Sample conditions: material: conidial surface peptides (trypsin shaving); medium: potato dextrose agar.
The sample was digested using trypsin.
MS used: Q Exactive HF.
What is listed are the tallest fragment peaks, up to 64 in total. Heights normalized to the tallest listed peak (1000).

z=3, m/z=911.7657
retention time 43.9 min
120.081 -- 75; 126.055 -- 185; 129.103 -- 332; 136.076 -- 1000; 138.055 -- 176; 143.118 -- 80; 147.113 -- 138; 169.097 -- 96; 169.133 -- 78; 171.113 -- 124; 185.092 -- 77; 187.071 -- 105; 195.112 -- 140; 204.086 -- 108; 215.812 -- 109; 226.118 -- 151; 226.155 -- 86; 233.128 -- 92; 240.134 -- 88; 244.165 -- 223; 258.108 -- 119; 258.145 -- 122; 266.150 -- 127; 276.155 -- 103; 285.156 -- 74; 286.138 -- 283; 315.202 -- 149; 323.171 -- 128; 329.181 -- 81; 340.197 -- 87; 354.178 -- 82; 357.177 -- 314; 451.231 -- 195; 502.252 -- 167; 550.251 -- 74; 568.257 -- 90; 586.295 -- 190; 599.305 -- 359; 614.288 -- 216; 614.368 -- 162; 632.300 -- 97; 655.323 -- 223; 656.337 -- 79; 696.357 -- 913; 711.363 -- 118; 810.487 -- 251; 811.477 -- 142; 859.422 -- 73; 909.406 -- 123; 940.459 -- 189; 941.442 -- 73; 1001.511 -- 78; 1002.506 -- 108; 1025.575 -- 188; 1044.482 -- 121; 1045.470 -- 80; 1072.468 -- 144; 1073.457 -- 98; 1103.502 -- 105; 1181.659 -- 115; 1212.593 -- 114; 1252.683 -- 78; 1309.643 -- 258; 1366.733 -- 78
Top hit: ASPPPPPPQDGGYYPPAGQYPPPEEK
Confidence: 0.90
Modified residues: none | Molecular formula: C127H177N29O39 | Theoretical neutral mass: 2732.2758 Da | Intensity explained: 45% | Cleavages seen: 9 of 25 | Neutral mass: 2732.275 Da | Order taken from the database: A1-P7, P8-Y14, P16-Q19, P23-E24
Annotation:
- 129.103: y1-H2O
- 136.076: imm Y
- 147.113: y1
- 226.118: internal PAG
- 258.145: y2-H2O
- 266.150: internal PPA
- 276.155: y2
- 323.171: internal PPQ
- 354.178: internal PAGQ
- 451.231: internal PPAGQ
- 502.252: y4
- 550.251: internal PPPEE
- 599.305: y5
- 632.300: internal PPPPQD
- 655.323: y12++
- 696.357: y6
- 859.422: y7
- 1045.470: y19++
- 1212.593: y11
- 1309.643: y12